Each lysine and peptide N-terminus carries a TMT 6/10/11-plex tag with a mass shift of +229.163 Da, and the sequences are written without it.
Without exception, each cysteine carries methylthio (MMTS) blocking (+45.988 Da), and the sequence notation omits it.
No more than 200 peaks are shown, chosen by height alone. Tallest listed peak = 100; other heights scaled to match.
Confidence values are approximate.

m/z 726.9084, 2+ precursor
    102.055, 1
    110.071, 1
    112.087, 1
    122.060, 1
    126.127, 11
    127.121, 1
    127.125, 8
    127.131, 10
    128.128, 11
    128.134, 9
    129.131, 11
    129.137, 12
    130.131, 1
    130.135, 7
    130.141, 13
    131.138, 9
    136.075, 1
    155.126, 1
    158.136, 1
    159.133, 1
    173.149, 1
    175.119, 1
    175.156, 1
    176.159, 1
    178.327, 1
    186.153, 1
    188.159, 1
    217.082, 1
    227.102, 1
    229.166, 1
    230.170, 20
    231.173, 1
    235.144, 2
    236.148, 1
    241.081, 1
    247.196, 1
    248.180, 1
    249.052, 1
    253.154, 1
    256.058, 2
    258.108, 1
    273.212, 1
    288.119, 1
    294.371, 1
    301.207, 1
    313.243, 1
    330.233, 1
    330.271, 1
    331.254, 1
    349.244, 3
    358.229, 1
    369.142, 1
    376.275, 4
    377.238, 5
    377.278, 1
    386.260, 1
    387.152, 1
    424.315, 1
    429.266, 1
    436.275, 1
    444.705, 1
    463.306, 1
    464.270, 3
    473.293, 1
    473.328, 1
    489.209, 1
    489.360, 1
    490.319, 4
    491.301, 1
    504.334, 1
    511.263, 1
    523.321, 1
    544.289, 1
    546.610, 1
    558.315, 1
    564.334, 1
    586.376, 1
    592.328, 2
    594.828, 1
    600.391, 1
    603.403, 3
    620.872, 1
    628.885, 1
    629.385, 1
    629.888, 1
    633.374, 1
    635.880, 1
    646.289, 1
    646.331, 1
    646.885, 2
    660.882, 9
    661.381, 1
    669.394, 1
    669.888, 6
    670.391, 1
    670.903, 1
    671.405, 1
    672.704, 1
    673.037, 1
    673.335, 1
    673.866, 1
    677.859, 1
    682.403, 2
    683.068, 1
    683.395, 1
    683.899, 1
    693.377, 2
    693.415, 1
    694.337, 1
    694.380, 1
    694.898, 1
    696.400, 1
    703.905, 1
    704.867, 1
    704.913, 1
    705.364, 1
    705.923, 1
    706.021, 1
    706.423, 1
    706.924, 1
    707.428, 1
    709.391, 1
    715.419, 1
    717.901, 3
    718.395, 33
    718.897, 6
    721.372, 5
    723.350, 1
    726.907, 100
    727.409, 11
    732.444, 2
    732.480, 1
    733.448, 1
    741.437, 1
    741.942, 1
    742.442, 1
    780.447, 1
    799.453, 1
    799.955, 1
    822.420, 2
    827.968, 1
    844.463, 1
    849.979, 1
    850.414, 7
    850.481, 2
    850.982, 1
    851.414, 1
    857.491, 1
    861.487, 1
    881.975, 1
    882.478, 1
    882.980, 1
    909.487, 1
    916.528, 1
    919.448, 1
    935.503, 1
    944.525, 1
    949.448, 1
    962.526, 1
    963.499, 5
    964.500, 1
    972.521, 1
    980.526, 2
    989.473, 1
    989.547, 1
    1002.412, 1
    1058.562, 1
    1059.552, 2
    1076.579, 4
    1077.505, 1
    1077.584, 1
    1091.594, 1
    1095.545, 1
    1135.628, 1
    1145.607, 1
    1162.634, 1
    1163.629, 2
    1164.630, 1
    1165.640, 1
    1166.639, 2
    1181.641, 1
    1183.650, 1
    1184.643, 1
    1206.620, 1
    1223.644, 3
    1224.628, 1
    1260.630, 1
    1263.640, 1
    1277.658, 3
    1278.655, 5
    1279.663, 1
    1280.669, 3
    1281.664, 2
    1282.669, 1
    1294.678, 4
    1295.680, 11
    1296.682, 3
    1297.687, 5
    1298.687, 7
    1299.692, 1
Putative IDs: {"FSQEEIKN": 0.99}
Calculated mass: 1451.8026 Da
Mass error: -0.2 ppm
Bond coverage: 7 of 7
Termini: one end was not made by the enzyme
Order not shown by the fragments: none
Interpreted peaks: 490.319 y2; 603.403 y3; 732.444 y4; 861.487 y5; 989.547 y6; 1076.579 y7; 377.238 b1; 464.270 b2; 592.328 b3; 721.372 b4; 850.414 b5; 963.499 b6; 660.882 b7^2; 473.293 y2-NH3; 586.376 y3-NH3; 715.419 y4-NH3; 844.463 y5-NH3; 972.521 y6-NH3; 1058.562 y7-H2O; 1059.552 y7-NH3; 349.244 a1; 436.275 a2; 564.334 a3; 693.377 a4; 822.420 a5; 935.503 a6; 717.901 prec-H2O^2; 718.395 prec-NH3^2; 726.907 prec^2; 258.108 int(QE); 369.142 int(QEE-H2O); 387.152 int(QEE); 600.391 int(EIK); 102.055 imm(E); 230.170 whole tag; 126.127 reporter ion; 127.121 reporter ion; 127.125 reporter ion; 127.131 reporter ion; 128.128 reporter ion; 128.134 reporter ion; 129.131 reporter ion; 129.137 reporter ion; 130.131 reporter ion; 130.135 reporter ion; 130.141 reporter ion; 131.138 reporter ion; 231.173 whole tag+i; 661.381 b7^2+i; 694.380 a4+i; 718.897 prec-NH3^2+i; 727.409 prec^2+i; 733.448 y4+i; 851.414 b5+i; 964.500 b6+i; 1077.584 y7+i

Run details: Species: Mus musculus. Experimental condition: strain: C57BL/6J; material: quadriceps muscle; extract: TiO2 phosphopeptide enrichment (acetyl-lysine flow-through); sex: female; mixed groups: young, aged, aged + Corylin, pooled reference. The digestion used trypsin. The instrument used was Orbitrap Fusion Lumos.